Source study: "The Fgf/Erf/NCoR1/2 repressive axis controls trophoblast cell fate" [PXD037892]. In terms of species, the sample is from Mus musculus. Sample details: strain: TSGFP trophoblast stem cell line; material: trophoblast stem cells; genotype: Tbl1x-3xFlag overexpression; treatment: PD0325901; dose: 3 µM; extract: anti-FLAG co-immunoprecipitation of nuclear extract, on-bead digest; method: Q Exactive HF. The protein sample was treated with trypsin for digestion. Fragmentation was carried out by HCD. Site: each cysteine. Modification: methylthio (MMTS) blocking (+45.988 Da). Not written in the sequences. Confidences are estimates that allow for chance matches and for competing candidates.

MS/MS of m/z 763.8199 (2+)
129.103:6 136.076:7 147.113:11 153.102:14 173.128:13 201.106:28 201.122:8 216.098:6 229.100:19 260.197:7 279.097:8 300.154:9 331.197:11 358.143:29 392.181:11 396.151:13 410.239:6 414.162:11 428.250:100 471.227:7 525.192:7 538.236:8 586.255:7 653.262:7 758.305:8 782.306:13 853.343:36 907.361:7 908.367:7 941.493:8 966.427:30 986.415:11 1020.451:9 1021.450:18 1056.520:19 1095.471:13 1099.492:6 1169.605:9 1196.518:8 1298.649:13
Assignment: ESNTELAEDCEIK
Confidence: 99%
Calculated monoisotopic mass: 1525.6276 Da | Matched intensity: 27% | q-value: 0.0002 | Protein match: Kininogen-1 (Kng1, O08677) | Taxon: Mus musculus | Measured neutral mass: 1525.625 Da | Order taken from the database: E1-N3, C10-E11
Fragment annotation:
  129.103 y1-H2O
  147.113 y1
  260.197 y2
  414.162 b4-H2O
  538.236 y4
  653.262 y5
  782.306 y6
  853.343 y7
  966.427 y8
  1095.471 y9
  1196.518 y10